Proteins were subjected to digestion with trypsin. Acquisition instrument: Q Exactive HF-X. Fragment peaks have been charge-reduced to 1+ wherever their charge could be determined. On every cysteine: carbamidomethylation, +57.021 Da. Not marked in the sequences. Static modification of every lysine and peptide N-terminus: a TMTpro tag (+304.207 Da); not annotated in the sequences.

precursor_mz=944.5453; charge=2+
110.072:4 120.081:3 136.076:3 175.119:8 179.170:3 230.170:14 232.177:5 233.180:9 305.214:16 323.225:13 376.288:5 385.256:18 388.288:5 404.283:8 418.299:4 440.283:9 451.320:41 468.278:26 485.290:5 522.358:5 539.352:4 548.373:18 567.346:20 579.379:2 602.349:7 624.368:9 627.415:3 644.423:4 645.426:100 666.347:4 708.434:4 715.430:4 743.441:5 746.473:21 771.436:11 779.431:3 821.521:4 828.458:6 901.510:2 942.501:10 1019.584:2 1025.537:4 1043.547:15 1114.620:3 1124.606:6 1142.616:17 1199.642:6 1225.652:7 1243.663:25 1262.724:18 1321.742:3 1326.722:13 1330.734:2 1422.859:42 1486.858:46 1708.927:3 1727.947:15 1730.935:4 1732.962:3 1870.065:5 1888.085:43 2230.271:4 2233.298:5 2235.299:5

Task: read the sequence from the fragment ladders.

Precursor neutral mass is 1887.076 Da (m/z 944.5453, charge state 2+).

The y series goes from the C-terminus, and its starting value is water plus a proton (19.018):
y1 451.320: +432.302 = K(+304.21)
y2 548.373: +97.053 = P
y3 645.426: +97.053 = P
y4 746.473: +101.047 = T
y 1321.742: +575.269 = a stretch of undetermined residues
Gap between the last y ion and the whole peptide (MH+): 566.34 = perhaps V + Y, after taking off the terminal +304.21 (order unknown)

b ions read from the N-terminal end; the starting point is a proton (1.007):
b1 468.278: +467.271 = Y with the terminal +304.21
b2 567.346: +99.068 = V
b3 624.368: +57.022 = G
b4 771.436: +147.068 = F
b5 828.458: +57.022 = G
b6 942.501: +114.043 = N
b7 1043.547: +101.046 = T
b8 1142.616: +99.069 = V
b9 1243.663: +101.047 = T
Gap from the last b ion to MH+ - H2O: 626.41 = a stretch of undetermined residues

The peptide assignment is YVGFGNTVTPPK, for which the calculated mass is 1887.075 Da.

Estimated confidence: very high, 99%
Annotated peaks: 645.426: y3, 1888.085: parent, 451.320: y1, 468.278: b1, 1243.663: b9, 746.473: y4, 567.346: b2, 548.373: y2, 1142.616: b8, 305.214: cleaved tag, 1043.547: b7, 771.436: b4, 942.501: b6, 624.368: b3, 440.283: a1, 1225.652: b9-H2O, 1124.606: b8-H2O, 828.458: b5, 743.441: a4, 539.352: a2, 1025.537: b7-H2O, 1321.742: y10, 627.415: y3-H2O, 136.076: Imm-Y, 120.081: Imm-F, 1114.620: a8